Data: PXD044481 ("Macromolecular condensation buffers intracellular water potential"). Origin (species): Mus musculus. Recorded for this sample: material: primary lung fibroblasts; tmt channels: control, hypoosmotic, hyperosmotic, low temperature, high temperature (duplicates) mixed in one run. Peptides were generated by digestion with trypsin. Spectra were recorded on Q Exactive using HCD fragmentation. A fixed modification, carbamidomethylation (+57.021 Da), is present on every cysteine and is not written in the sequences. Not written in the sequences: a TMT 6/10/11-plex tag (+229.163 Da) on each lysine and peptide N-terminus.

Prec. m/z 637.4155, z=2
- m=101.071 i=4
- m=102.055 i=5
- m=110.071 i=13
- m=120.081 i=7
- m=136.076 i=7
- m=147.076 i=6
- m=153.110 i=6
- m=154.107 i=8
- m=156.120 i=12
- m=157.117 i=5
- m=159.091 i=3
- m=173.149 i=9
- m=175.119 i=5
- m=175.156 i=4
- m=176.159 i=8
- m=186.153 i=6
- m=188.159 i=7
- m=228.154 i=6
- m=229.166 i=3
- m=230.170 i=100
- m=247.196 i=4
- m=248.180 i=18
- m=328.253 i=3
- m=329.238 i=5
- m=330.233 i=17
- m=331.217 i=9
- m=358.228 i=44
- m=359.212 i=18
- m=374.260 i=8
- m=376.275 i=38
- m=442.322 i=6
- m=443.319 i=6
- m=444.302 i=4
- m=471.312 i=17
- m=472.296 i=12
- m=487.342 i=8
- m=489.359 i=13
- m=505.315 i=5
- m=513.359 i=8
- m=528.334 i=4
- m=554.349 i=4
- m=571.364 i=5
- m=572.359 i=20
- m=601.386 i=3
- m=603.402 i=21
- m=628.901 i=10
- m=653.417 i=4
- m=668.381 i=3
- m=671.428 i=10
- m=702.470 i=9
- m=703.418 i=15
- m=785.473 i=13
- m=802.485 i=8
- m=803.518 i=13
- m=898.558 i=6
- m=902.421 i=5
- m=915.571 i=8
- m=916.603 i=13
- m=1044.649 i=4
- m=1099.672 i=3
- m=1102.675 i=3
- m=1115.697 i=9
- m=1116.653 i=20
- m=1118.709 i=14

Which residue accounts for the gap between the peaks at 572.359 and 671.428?
A residue mass of 99.068, that of valine (V), matches the observed gap of 99.069.

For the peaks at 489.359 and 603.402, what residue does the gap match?
Observed 114.043, residue mass 114.043, matched to asparagine (N).

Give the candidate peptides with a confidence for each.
{"QLTVNLK": "confident, 99%"}

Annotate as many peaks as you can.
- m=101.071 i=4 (imm(Q))
- m=102.055 i=5 (unassigned)
- m=110.071 i=13 (unassigned)
- m=120.081 i=7 (unassigned)
- m=136.076 i=7 (unassigned)
- m=147.076 i=6 (unassigned)
- m=153.110 i=6 (unassigned)
- m=154.107 i=8 (unassigned)
- m=156.120 i=12 (unassigned)
- m=157.117 i=5 (unassigned)
- m=159.091 i=3 (unassigned)
- m=173.149 i=9 (unassigned)
- m=175.119 i=5 (unassigned)
- m=175.156 i=4 (unassigned)
- m=176.159 i=8 (unassigned)
- m=186.153 i=6 (unassigned)
- m=188.159 i=7 (unassigned)
- m=228.154 i=6 (unassigned)
- m=229.166 i=3 (unassigned)
- m=230.170 i=100 (whole tag)
- m=247.196 i=4 (unassigned)
- m=248.180 i=18 (unassigned)
- m=328.253 i=3 (unassigned)
- m=329.238 i=5 (unassigned)
- m=330.233 i=17 (a1)
- m=331.217 i=9 (unassigned)
- m=358.228 i=44 (b1)
- m=359.212 i=18 (unassigned)
- m=374.260 i=8 (unassigned)
- m=376.275 i=38 (y1)
- m=442.322 i=6 (unassigned)
- m=443.319 i=6 (a2)
- m=444.302 i=4 (unassigned)
- m=471.312 i=17 (b2)
- m=472.296 i=12 (unassigned)
- m=487.342 i=8 (unassigned)
- m=489.359 i=13 (y2)
- m=505.315 i=5 (unassigned)
- m=513.359 i=8 (unassigned)
- m=528.334 i=4 (unassigned)
- m=554.349 i=4 (b3-H2O)
- m=571.364 i=5 (unassigned)
- m=572.359 i=20 (b3)
- m=601.386 i=3 (unassigned)
- m=603.402 i=21 (y3)
- m=628.901 i=10 (prec-NH3++)
- m=653.417 i=4 (b4-H2O)
- m=668.381 i=3 (unassigned)
- m=671.428 i=10 (b4)
- m=702.470 i=9 (y4)
- m=703.418 i=15 (unassigned)
- m=785.473 i=13 (b5)
- m=802.485 i=8 (unassigned)
- m=803.518 i=13 (y5)
- m=898.558 i=6 (b6)
- m=902.421 i=5 (unassigned)
- m=915.571 i=8 (unassigned)
- m=916.603 i=13 (y6)
- m=1044.649 i=4 (unassigned)
- m=1099.672 i=3 (unassigned)
- m=1102.675 i=3 (unassigned)
- m=1115.697 i=9 (unassigned)
- m=1116.653 i=20 (unassigned)
- m=1118.709 i=14 (unassigned)